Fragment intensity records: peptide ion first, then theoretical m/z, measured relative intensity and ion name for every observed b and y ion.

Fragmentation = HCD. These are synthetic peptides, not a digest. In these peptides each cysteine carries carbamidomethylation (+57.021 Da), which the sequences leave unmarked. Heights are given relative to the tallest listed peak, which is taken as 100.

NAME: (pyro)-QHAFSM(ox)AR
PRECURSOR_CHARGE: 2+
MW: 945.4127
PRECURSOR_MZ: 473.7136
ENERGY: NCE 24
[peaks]
249.0982;100% = b2
320.1353;72% = b3
698.3290;67% = y6
480.2235;64% = y4
627.2919;61% = y5
467.2037;24% = b4
393.1915;10% = y3
246.1561;6% = y2
554.2358;5% = b5
175.1190;4% = y1
418.1976;4% = y7^2
772.3083;3% = b7
701.2712;2% = b6

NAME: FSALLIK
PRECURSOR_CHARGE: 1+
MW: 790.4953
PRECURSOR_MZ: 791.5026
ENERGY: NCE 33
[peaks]
419.2289;100% = b4
532.3130;71% = b5
306.1448;53% = b3
373.2809;36% = y3
260.1969;32% = y2
147.1128;21% = y1
557.4021;14% = y5
486.3650;12% = y4
645.3970;8% = b6
235.1077;5% = b2
644.4341;5% = y6

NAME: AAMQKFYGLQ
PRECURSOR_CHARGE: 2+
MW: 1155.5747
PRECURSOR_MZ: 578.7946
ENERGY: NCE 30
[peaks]
147.0764;100% = y1
755.4086;18% = y6
260.1605;15% = y2
883.4672;10% = y7
1010.5128;10% = b9
1014.5077;10% = y8
143.0815;9% = b2
840.4073;8% = b7
507.7575;7% = y8^2
480.2453;6% = y4
677.3439;5% = b6
317.1819;4% = y3
402.1806;4% = b4
274.1220;3% = b3